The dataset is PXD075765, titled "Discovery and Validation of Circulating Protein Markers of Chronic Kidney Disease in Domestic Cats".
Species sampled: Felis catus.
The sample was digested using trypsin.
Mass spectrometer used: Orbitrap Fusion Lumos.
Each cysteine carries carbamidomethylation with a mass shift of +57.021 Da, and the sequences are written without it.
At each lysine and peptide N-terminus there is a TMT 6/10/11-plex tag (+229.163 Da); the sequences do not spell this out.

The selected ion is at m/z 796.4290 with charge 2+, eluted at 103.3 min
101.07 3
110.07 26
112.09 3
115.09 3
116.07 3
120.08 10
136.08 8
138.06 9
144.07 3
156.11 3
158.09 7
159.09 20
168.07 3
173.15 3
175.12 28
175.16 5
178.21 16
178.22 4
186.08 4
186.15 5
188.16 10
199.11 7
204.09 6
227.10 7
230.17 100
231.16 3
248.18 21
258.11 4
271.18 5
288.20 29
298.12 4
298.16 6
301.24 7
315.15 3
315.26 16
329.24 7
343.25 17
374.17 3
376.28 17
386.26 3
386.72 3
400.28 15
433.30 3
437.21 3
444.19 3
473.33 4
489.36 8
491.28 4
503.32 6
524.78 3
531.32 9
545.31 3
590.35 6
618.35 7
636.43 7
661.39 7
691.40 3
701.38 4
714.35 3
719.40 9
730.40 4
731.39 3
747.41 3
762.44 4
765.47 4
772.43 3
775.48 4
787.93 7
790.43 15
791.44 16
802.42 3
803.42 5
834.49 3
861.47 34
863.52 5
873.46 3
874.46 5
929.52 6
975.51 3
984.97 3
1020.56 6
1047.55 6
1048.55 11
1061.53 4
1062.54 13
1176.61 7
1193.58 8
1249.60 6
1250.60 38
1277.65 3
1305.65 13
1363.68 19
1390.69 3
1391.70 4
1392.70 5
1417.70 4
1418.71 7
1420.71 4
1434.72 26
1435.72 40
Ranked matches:
1) LGMSTAAWQEIR	99%
Formula: C67[13C]4H115N18[15N]O20S | Mass error: +2.7 ppm | Explained intensity: 41% | Backbone bonds with an ion: 10 of 11 | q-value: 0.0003 | Protein: Complement C2 (C2, A0ABI7YSI3) | Organism: Felis catus | Residues whose order the peaks leave open: Q9-E10
Matched peaks:
101.07,immonium Q
112.09,immonium R-NH3
158.09,y1-NH3
159.09,immonium W
175.12,y1
230.17,tag ion
271.18,y2-NH3
288.20,y2
315.26,a1
343.25,b1
400.28,b2
444.19,int WQE
503.32,a3
531.32,b3
545.31,y4
590.35,a4
618.35,b4
691.40,a5
701.38,b5-H2O
719.40,b5
731.39,y5
762.44,a6
772.43,b6-H2O
790.43,b6
802.42,y6
861.47,b7
873.46,y7
1047.55,b8
1061.53,y9
1249.60,y11